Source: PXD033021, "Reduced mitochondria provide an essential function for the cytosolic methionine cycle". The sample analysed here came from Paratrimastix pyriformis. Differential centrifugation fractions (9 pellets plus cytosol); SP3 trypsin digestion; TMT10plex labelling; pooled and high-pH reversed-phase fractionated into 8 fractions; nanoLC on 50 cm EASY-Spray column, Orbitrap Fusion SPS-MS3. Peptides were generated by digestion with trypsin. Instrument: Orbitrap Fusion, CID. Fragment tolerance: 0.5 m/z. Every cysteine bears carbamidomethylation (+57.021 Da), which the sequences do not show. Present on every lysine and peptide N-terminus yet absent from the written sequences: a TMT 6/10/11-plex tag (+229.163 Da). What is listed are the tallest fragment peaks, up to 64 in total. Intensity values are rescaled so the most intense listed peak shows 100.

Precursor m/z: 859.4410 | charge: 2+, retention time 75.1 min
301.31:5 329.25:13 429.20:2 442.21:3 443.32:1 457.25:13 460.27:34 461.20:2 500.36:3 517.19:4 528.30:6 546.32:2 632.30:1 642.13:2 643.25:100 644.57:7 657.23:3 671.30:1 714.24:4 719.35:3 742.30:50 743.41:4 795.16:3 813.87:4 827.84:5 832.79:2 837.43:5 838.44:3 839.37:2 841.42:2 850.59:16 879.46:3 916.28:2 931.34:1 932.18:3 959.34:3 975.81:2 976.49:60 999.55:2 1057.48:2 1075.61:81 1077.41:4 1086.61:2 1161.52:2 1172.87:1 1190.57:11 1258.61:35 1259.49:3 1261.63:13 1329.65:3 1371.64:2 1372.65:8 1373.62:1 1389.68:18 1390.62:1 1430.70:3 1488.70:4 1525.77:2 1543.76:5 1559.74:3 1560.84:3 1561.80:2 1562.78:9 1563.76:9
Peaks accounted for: 460.27 y4; 719.35 y7; 879.46 y8; 976.49 y9; 1075.61 y10; 1190.57 y11; 1261.63 y12; 1389.68 y13; 329.25 b1; 457.25 b2; 528.30 b3; 643.25 b4; 742.30 b5; 999.55 b7; 1086.61 b8; 1258.61 b10; 1329.65 b11; 1430.70 b12; 1543.76 b13; 442.21 y4-H2O; 1057.48 y10-H2O; 1371.64 y13-H2O; 1372.65 y13-NH3; 1525.77 b13-H2O; 301.31 a1; 500.36 a3; 850.59 precursor-H2O++; 461.20 y4 iso1; 743.41 b5 iso1; 1259.49 b10 iso1; 1373.62 y13-NH3 iso1; 1390.62 y13 iso1
Likeliest peptide: VQADVPCSGDATLR
Match confidence: 99%
Alternative assignments: none
Precursor mass error: +0.4 ppm
Matched intensity: 84%
Bonds covered: 12 of 13
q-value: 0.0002
Observed mass: 1716.867 Da
Residues the ladder does not order: G9-D10